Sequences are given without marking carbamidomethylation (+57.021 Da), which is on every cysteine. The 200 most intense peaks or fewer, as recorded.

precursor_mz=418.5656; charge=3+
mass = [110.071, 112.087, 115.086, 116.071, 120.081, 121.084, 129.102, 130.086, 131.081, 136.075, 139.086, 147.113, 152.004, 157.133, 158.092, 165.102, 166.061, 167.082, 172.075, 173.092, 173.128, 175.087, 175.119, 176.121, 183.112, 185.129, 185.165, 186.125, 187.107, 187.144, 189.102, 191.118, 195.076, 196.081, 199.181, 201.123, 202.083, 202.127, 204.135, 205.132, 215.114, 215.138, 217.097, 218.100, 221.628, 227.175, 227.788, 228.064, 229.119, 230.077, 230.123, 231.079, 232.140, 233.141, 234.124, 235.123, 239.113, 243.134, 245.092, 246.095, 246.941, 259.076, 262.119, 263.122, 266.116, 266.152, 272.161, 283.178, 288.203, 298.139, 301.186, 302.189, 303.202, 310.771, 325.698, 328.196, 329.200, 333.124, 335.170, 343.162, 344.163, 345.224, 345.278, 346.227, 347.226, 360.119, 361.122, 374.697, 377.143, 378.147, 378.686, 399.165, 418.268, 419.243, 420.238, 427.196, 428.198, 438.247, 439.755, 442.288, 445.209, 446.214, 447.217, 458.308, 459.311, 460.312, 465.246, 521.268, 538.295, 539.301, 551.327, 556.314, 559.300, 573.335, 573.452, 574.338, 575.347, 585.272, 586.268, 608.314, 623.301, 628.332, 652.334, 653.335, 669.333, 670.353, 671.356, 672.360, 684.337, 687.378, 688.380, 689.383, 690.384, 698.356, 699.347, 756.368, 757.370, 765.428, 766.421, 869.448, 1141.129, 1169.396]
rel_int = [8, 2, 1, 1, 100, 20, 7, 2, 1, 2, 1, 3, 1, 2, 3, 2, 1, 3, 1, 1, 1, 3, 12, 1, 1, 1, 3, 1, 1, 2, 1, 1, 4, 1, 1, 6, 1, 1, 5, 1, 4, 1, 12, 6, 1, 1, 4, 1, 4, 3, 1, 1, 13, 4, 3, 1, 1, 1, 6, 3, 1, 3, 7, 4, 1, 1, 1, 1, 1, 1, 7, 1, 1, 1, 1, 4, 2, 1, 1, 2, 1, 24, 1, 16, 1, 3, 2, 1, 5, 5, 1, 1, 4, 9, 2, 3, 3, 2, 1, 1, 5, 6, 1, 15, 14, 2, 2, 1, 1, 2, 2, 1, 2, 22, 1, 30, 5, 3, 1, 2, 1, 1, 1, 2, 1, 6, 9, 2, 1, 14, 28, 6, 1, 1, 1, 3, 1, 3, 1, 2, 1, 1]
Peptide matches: {"LSALLSHDELR": "90%"}
Elemental formula: C54H92N16O18
Theoretical neutral mass: 1252.6776 Da
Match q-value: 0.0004
Source protein: Dystonin (Dst, Q91ZU6)
Residues: 2206-2216
Protein's organism: Mus musculus
Neutral mass: 1252.675 Da
What each peak is:
y1 175.119
immonium H 110.071
b2 201.123
y1-NH3 158.092
y6 756.368
immonium R-NH3 112.087
y7 869.448
y1 iso1 176.121
y5 669.333
y2 288.203
a2 173.128
b3 272.161
y6 iso1 757.370
y5^2+ 335.170
y6^2+ 378.686
b2-H2O 183.112
b2 iso1 202.127
Probable second peptide in the scan: FNDILGR, 2+, precursor 417.73. Ions: y2 232.140, b2 262.119, y3 345.224, b3 377.143, y4 458.308, y5 573.335, y6 687.378

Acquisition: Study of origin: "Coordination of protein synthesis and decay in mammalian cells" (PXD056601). Species: Mus musculus. Digest: trypsin. MS/MS on Orbitrap Exploris 480, fragmentation by HCD.